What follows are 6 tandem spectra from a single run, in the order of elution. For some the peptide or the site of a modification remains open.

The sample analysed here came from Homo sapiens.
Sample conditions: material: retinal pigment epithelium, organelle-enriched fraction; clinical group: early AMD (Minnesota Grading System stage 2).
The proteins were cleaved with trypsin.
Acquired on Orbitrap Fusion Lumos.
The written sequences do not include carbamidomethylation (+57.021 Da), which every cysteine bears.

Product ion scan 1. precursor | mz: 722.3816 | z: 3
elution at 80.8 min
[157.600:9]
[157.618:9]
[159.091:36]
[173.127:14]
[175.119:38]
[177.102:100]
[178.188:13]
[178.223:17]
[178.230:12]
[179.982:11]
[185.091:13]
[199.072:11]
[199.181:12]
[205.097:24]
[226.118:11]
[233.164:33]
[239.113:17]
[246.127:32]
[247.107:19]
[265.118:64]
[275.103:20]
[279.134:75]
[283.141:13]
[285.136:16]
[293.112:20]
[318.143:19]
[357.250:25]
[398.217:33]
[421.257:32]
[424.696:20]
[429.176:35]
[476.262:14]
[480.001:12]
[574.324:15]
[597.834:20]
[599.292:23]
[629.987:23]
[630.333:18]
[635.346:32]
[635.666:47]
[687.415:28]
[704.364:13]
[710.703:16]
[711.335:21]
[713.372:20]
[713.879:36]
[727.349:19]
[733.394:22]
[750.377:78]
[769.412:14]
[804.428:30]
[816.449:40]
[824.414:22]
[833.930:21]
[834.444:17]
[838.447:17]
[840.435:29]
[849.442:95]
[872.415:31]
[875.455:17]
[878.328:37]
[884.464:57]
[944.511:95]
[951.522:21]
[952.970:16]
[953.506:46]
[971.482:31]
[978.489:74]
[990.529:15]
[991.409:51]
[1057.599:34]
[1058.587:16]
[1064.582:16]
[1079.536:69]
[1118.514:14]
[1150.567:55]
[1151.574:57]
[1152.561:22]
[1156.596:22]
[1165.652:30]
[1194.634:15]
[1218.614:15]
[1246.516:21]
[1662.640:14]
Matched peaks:
m/z 175.119: y1 +R
m/z 574.324: y5
m/z 687.415: y6 +I
m/z 816.449: y7 +E
m/z 944.511: y8 +Q
m/z 1057.599: y9 +L
m/z 597.834: y10^2+ +H
m/z 769.412: y13^2+ +TLE
m/z 833.930: y14^2+ +E
m/z 884.464: y15^2+ +T
m/z 635.666: y16^3+ +H
m/z 398.217: b3 +LFH
m/z 971.482: b8
m/z 875.455: y15-18^2+
m/z 711.335: b6-18
m/z 824.414: b7-18
m/z 233.164: a2
Peptide: LFHTETLEHLQEINIATR
Reliability: 99%
PTMs: none; Elemental formula: C96H153N27O30; Protein: Rho guanine nucleotide exchange factor 10-like protein (ARHGEF10L, Q9HCE6); Order not shown by the fragments: L1-F2, T6-E8, N14-T17

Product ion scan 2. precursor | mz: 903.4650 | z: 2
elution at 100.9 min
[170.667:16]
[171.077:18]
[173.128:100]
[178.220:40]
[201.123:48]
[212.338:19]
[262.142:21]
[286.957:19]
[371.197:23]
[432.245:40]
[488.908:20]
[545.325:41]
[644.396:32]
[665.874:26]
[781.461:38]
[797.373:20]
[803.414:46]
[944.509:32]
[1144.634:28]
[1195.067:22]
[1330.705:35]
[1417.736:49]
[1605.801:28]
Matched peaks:
m/z 262.142: y2 +DK
m/z 432.245: y4 +GL
m/z 545.325: y5 +L
m/z 644.396: y6 +V
m/z 781.461: y7 +H
m/z 944.509: y8 +Y
m/z 1144.634: y10 +SL
m/z 1330.705: y12 +GE
m/z 1417.736: y13 +S
m/z 1605.801: y15 +ST
m/z 803.414: y15^2+
m/z 201.123: b2 +SL
m/z 371.197: b4-18
m/z 173.128: a2
Peptide: SLSTSGESLYHVLGLDK
Reliability: 99%
PTMs: none; Elemental formula: C79H128N20O28; Protein: DnaJ homolog subfamily C member 5 (DNAJC5, Q9H3Z4); Order not shown by the fragments: S1-L2, S3-T4, G6-E7, S8-L9, G14-L15, D16-K17

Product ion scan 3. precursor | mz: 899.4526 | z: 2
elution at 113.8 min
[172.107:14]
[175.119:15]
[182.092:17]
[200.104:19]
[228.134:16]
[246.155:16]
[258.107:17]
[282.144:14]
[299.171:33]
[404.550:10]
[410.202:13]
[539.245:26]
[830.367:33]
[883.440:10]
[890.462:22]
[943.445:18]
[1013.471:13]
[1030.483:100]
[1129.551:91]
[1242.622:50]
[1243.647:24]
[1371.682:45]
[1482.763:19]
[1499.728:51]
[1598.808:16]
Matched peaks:
m/z 175.119: y1 +R
m/z 246.155: y2 +A
m/z 830.367: y6
m/z 943.445: y7 +L
m/z 1030.483: y8 +S
m/z 1129.551: y9 +V
m/z 1242.622: y10 +L
m/z 1371.682: y11 +E
m/z 1499.728: y12 +Q
m/z 1598.808: y13 +V
m/z 200.104: b2 +QA
m/z 299.171: b3 +V
m/z 1013.471: y8-17
m/z 182.092: b2-18
m/z 282.144: b3-17
m/z 410.202: b4-17
m/z 539.245: b5-17
m/z 172.107: a2
m/z 890.462: precursor-18^2+
m/z 228.134: int. VQ
m/z 258.107: int. QE
Peptide: QAVQELVSLYYEEAR
Reliability: 99%
PTMs: none; Elemental formula: C80H124N20O27; Protein: Alpha-N-acetylglucosaminidase (NAGLU, P54802); Order not shown by the fragments: Q1-A2, Y10-E13

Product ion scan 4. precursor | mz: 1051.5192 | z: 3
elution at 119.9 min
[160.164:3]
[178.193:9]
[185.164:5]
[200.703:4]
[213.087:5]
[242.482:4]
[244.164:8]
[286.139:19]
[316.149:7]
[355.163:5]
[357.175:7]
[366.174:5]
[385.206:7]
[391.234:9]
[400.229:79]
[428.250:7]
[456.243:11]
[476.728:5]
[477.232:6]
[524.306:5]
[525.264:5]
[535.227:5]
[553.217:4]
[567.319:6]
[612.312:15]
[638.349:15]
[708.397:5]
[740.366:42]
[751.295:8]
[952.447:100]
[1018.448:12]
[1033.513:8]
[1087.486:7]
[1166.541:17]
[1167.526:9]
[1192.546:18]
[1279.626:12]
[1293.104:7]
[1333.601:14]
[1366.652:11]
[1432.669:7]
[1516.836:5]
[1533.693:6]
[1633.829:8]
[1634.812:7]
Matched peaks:
m/z 400.229: y3 +PQR
m/z 612.312: y5 +PD
m/z 740.366: y7 +GA
m/z 952.447: y9 +PD
m/z 476.728: y9^2+
m/z 1166.541: y11 +DV
m/z 1279.626: y12 +L
m/z 1366.652: y13 +S
m/z 1633.829: y16 +GPI
m/z 1192.546: y24^2+
m/z 286.139: b3 +GDL
m/z 385.206: b4 +V
m/z 456.243: b5 +A
m/z 1033.513: y10-18
m/z 638.349: b7-18
m/z 428.250: a5
m/z 213.087: int. PD
m/z 316.149: int. SLD
m/z 535.227: int. PAGHGD
m/z 477.232: y9^2+ isotope
Peptide: GDLVALSLPAGHGDTDGPISLDVPDGAPDPQR
Reliability: 90%
PTMs: none; Elemental formula: C135H214N38O49; Protein: Transmembrane and coiled-coil domains protein 2 (TMCC2, O75069); Order not shown by the fragments: G1-L3, L6-L8, P9-D16, G17-I19, D22-V23, P24-D25, G26-A27, P28-D29, P30-R32

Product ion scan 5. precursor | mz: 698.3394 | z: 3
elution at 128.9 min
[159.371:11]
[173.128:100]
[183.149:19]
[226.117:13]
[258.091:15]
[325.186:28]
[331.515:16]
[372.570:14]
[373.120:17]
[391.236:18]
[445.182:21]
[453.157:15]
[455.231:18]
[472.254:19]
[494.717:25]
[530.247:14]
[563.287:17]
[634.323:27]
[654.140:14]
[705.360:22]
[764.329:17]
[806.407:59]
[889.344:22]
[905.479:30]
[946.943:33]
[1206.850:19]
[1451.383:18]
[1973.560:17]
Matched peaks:
m/z 391.236: y3 +MLK
m/z 563.287: y5 +GD
m/z 634.323: y6 +A
m/z 705.360: y7 +A
m/z 806.407: y8 +T
m/z 905.479: y9 +V
m/z 946.943: y17^2+
m/z 173.128: a2
m/z 258.091: int. PC
m/z 373.120: int. PCD
Peptide: SLPCDICKDVVTAAGDMLK
Reliability: 90%
PTMs: only the fixed ones; Elemental formula: C87H149N23O30S3; Protein: Prosaposin (PSAP, P07602); Order not shown by the fragments: S1-L2, P3-V10, G15-D16, M17-K19

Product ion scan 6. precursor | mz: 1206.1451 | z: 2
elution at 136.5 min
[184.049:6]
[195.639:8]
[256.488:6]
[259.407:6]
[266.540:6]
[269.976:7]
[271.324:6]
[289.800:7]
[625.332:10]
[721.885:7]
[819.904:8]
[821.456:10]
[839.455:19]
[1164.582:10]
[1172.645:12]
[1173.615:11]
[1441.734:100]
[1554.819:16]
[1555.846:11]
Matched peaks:
m/z 1555.846: y13
m/z 1441.734: b13
m/z 1554.819: b14 +L
Peptide: LISDNEALVDDKQLDSVKPRR
Reliability: 60%
Alternative assignments: anything else (prob. 40%)